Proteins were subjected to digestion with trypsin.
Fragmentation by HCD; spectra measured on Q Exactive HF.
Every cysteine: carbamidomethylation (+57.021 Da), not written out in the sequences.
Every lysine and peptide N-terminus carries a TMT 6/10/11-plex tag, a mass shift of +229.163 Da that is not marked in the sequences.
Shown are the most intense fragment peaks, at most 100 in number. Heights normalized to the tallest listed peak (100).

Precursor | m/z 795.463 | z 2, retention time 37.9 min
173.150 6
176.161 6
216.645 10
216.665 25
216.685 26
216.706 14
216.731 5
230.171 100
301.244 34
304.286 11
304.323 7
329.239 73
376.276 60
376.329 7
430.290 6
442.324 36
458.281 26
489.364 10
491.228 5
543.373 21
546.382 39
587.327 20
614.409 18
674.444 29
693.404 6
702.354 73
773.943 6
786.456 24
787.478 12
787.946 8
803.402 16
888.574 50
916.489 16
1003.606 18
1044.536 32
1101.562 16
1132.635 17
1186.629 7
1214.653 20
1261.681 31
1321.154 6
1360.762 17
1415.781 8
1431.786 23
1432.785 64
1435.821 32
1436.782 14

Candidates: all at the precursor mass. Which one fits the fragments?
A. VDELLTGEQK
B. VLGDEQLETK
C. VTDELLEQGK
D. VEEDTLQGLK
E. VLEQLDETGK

The answer is VEEDTLQGLK, option D.

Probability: 99%
Interpreted peaks:
mz,ion
376.276,y1
489.364,y2
546.382,y3
674.444,y4
888.574,y6
1003.606,y7
1132.635,y8
1261.681,y9
329.239,b1
458.281,b2
587.327,b3
702.354,b4
803.402,b5
916.489,b6
1044.536,b7
1101.562,b8
1214.653,b9
301.244,a1
430.290,a2
786.456,p-H2O^2
230.171,whole tag